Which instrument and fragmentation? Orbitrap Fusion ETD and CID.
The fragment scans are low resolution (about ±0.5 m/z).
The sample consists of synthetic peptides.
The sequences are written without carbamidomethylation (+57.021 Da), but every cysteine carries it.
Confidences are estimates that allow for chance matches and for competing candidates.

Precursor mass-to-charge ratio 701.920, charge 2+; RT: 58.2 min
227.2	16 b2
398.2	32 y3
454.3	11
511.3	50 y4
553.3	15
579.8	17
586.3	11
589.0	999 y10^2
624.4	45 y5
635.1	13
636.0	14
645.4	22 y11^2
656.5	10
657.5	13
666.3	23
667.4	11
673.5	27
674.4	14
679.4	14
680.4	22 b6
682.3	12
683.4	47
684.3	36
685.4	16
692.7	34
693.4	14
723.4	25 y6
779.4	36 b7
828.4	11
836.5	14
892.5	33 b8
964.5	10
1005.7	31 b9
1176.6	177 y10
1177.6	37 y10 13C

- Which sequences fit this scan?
  LLPDQLVLLLEH, probability 99%

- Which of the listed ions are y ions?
  y3, y4, y5, y6, y10 and y11.

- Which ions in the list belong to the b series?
  b2, b6, b7, b8 and b9.

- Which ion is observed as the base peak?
  m/z 589.0 is due to y10^2, that is, the last 10 residues (PDQLVLLLEH), charge 2+.

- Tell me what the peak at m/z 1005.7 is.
  m/z 1005.7 is assigned as b9, that is, the first 9 residues (LLPDQLVLL), charge 1+.